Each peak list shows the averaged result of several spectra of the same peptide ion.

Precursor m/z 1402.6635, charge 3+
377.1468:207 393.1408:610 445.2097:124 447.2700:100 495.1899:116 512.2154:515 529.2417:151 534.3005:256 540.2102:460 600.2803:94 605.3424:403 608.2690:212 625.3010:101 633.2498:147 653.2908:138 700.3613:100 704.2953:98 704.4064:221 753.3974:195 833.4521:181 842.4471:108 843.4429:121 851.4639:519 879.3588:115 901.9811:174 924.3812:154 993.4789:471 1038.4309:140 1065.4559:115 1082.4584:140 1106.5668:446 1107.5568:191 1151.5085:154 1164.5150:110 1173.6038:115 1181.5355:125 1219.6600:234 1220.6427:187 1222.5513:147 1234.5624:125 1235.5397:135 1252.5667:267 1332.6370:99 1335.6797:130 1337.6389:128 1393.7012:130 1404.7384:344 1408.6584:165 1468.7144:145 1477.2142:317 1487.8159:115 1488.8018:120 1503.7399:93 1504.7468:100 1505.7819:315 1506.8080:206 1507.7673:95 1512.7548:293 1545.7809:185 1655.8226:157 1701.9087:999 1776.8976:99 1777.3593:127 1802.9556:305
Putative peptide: YDNFIGGEWVAPADGEYYQN[+0.9840]LTPVTGQLLC[+57.0215]EVASSGKR [highly likely] or YDNFIGGEWVAPADGEYYQ[+0.9840]NLTPVTGQLLC[+57.0215]EVASSGKR [less likely]
Too few site-determining ions to place the modification firmly.
Chemical formula: C187H277N47O62S; Theoretical neutral mass: 4204.9688 Da; Share of listed intensity explained: 72%; Backbone bonds with an ion: 20 of 37; Protein match: Aldehyde dehydrogenase B (aldB, P37685); Residues: 25-62; Organism: Escherichia coli
Identified fragments (first sequence):
- 1701.9087: y16
- 393.1408: b3
- 851.4639: y16 2+
- 512.2154: a4
- 993.4789: y9
- 540.2102: b4
- 1106.5668: y10
- 605.3424: y6
- 1404.7384: y13
- 1505.7819: y14
- 1802.9556: y17
- 1252.5667: b11
- 534.3005: y5
- 1219.6600: y11
- 704.4064: y7
- 377.1468: internal-DNF
- 1506.8080: y14 13C
- 753.3974: y14 2+
- 1107.5568: y10 13C
- 833.4521: y8
- 901.9811: y17 2+
- 1655.8226: y30 2+
- 633.2498: internal-PADGEY
- 1468.7144: y27-H2O 2+
- 1082.4584: b9
- 653.2908: b5
- 1235.5397: b11-NH3
- 1393.7012: y25 2+
- 1777.3593: y33 2+
- 1181.5355: b10
- 1234.5624: b11-H2O
- 879.3588: b8-NH3
- 1065.4559: b9-NH3
- 1164.5150: b10-NH3
- 842.4471: y16-H2O 2+
- 625.3010: a5
- 447.2700: y4
- 1504.7468: y28-NH3 2+

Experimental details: The analysed material came from Escherichia coli. The experiment used HCD for fragmentation.